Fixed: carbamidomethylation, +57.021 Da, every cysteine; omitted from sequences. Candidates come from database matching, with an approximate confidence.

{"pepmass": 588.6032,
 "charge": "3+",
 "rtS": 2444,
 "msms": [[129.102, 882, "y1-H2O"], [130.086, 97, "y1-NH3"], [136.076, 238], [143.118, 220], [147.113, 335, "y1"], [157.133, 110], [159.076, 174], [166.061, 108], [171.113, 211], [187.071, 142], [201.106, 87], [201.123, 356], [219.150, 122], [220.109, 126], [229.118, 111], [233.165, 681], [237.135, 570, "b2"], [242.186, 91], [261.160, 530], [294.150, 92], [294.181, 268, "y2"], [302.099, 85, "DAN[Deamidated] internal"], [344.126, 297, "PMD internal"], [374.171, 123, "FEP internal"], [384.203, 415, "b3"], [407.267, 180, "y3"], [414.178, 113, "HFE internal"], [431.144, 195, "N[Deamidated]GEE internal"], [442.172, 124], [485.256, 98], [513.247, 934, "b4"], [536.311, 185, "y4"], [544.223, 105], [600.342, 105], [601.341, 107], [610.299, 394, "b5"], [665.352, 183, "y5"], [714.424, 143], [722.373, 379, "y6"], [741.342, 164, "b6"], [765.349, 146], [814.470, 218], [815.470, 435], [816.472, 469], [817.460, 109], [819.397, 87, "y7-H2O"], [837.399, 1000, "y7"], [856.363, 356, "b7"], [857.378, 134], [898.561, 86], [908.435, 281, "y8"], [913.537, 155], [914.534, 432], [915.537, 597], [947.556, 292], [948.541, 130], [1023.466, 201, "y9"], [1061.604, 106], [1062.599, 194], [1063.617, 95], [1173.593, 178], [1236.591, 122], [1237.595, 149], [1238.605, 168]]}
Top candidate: VHFEPMDAN[Deamidated]GEELFK
ID confidence: confident, 99%
Matched intensity: 48%
Bond coverage: 13 of 14
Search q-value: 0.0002
Source protein: Elongation factor G (fusA, B0MHE9)
Species: Anaerostipes caccae
Neutral mass: 1762.788 Da

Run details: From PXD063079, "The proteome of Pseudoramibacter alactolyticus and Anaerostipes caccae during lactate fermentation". The study covers Anaerostipes caccae and Pseudoramibacter alactolyticus. The sample: material: cells; time: mid-exponential phase. Proteins were digested with trypsin. Recorded with HCD fragmentation (instrument: Q Exactive).